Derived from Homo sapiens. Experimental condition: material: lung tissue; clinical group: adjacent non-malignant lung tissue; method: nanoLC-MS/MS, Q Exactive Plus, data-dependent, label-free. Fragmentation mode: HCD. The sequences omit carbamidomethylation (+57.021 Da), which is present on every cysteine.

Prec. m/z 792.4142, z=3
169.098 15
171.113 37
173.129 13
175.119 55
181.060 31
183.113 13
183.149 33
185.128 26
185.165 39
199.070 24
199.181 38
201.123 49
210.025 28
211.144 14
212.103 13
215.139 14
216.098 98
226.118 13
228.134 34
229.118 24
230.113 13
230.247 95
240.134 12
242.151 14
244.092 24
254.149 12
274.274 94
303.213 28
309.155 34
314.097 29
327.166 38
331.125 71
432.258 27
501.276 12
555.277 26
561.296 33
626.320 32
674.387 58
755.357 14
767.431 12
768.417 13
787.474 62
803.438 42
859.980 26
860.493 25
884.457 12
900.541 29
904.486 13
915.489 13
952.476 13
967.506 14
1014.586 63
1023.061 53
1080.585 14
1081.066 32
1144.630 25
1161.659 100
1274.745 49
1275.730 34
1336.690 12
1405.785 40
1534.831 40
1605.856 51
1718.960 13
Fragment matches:
175.12 y1+
303.21 y2+
432.26 y3+
561.30 y4+
674.39 y5+
787.47 y6+
900.54 y7+
1014.59 y8+
1161.66 y9+
1274.75 y10+
1405.79 y11+
1534.83 y12+
1605.86 y13+
803.44 y13++
1718.96 y14+
859.98 y14++
1023.06 y17++
1080.59 y18++
216.10 b2+
331.13 b3+
1144.63 y9-NH3+
915.49 y15-NH3++
199.07 b2-NH3+
314.10 b3-NH3+
185.13 LA internal
212.10 TQ-H2O internal
228.13 NL internal
230.11 TQ internal
242.15 QL internal
244.09 QD internal
309.16 PTQ-H2O internal
327.17 PTQ internal
Assignment: SQDPTQLAEMIFNLLLEEKR
Probability correct: 0.99
Modifications: none; Error: +0.2 ppm; Intensity explained: 60%; Protein: Signal transducer and activator of transcription 2 (STAT2, P52630); Taxon: Homo sapiens; Measured neutral mass: 2374.221 Da; Residues whose order the peaks leave open: S1-Q2, P4-Q6